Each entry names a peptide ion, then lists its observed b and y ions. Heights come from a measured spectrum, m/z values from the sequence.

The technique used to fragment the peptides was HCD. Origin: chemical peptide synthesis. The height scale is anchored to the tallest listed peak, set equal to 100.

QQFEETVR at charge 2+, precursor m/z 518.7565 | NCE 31
175.119 22 y1
257.124 7 b2
274.187 9 y2
375.235 31 y3
390.698 6 y6++
404.193 1 b3
504.278 56 y4
633.320 59 y5
780.389 100 y6
908.447 5 y7

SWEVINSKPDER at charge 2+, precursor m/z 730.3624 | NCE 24
175.119 24 y1
274.119 49 b2
304.162 61 y2
403.161 82 b3
479.751 20 y8++
502.230 62 b4
516.241 87 y4
529.285 47 y9++
593.807 52 y10++
615.314 22 b5
644.336 17 y5
686.846 8 y11++
731.368 91 y6
816.389 9 b7
845.411 100 y7
944.484 8 b8
958.495 77 y8
1057.564 28 y9
1156.563 35 b10
1186.606 23 y10
1285.606 5 b11

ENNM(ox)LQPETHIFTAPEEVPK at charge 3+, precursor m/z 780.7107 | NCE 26
147.113 1 y1
244.093 4 b2
244.166 24 y2
343.234 2 y3
349.690 1 y6++
358.136 2 b3
472.277 2 y4
505.171 4 b4
605.761 1 b10++
618.255 3 b5
634.338 3 y11++
662.304 1 b11++
684.862 8 y12++
698.372 9 y6
746.314 3 b6
749.383 2 y13++
797.909 100 y14++
861.938 7 y15++
870.457 9 y8
918.481 15 y16++
991.998 4 y17++
1017.525 15 y9
1049.020 4 y18++
1130.609 5 y10
1368.716 1 y12
1594.811 2 y14

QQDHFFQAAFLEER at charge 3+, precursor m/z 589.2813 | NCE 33
175.119 28 y1
255.109 1 b4++
257.124 2 b2
273.648 4 y4++
304.162 43 y2
328.643 4 b5++
347.182 7 y5++
382.701 1 y6++
402.177 15 b6++
433.204 51 y3
466.206 23 b7++
501.725 11 b8++
509.210 8 b4
537.244 2 b9++
546.288 78 y4
656.279 9 b5
693.357 100 y5
697.846 1 y11++
755.360 1 y12++
764.394 61 y6
803.347 21 b6
819.389 1 y13++
835.431 49 y7
931.406 4 b7
963.489 11 y8
1002.443 4 b8
1073.480 4 b9
1110.558 5 y9
1220.548 1 b10
1257.626 1 y10

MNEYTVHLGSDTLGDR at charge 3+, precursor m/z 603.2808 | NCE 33
175.119 37 y1
246.091 35 b2
290.146 4 y2
347.167 31 y3
375.133 14 b3
438.189 3 b7++
460.251 13 y4
535.765 60 y10++
561.299 30 y5
585.299 22 y11++
635.823 19 y12++
676.326 10 y6
717.355 36 y13++
763.358 14 y7
781.876 26 y14++
820.380 100 y8
838.897 28 y15++
933.464 55 y9
1070.522 35 y10
1169.591 6 y11

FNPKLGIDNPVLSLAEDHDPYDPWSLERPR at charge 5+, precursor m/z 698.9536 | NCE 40
175.119 7 y1
214.640 3 y3++
244.137 1 b4++
262.119 18 b2
272.172 10 y2
335.703 1 y5++
359.171 1 b3
428.273 7 y3
443.245 1 b8++
472.259 3 y7++
487.266 1 b4
500.267 2 b9++
520.785 100 y8++
556.602 2 y13+++
557.315 1 y4
578.299 2 y9++
594.945 1 y14+++
600.350 3 b5
637.959 1 y15+++
657.372 2 b6
659.831 1 y10++
661.638 3 y16+++
670.399 2 y5
708.357 39 y11++
728.343 3 y18+++
757.432 5 y6
765.870 3 y12++
766.038 1 y19+++
799.061 1 y20+++
834.400 7 y13++
885.483 5 b8
891.913 2 y14++
943.511 1 y7
991.953 3 y16++
999.526 8 b9
1040.564 20 y8
1092.011 2 y18++
1148.553 1 y19++
1415.707 3 y11
1417.691 1 y24++

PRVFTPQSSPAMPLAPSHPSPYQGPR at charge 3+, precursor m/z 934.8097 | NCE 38
175.119 11 y1
254.161 5 b2
272.172 5 y2
329.193 4 y3
349.703 3 b6++
413.732 7 b7++
457.248 7 b8++
457.252 7 y4
500.298 7 b4
500.764 4 b9++
519.759 4 y9++
549.291 5 b10++
584.809 7 b11++
601.346 21 b5
611.802 4 y11++
717.368 15 y6
752.389 5 y14++
804.400 14 y7
826.457 8 b7
901.453 100 y8
1000.521 12 b9
1038.512 9 y9
1125.544 6 y10
1168.611 12 b11
1222.596 41 y11
1225.600 5 y23++
1293.633 9 y12
1299.651 15 b12
1503.770 11 y14

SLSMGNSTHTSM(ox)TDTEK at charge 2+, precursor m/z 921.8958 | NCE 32
147.113 63 y1
201.123 89 b2
276.155 34 y2
288.155 100 b3
377.203 79 y3
492.230 27 y4
590.260 13 b6
593.278 28 y5
677.292 13 b7
684.291 11 y12++
712.802 29 y13++
740.313 13 y6
778.322 35 y14++
821.838 74 y15++
827.345 50 y7
915.399 23 b9
928.393 50 y8
1016.447 25 b10
1065.452 41 y9
1103.479 15 b11
1166.499 25 y10
1253.531 23 y11
1367.574 16 y12
1424.596 27 y13
1466.589 19 b14

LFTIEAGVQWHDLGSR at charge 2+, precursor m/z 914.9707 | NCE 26
175.119 15 y1
261.160 17 b2
319.172 11 y3
362.207 43 b3
432.257 42 y4
547.283 19 y5
684.342 45 y6
734.371 39 y13++
784.894 100 y14++
858.429 12 y15++
870.422 69 y7
998.480 76 y8
1097.549 38 y9
1154.570 94 y10
1225.607 70 y11
1354.650 44 y12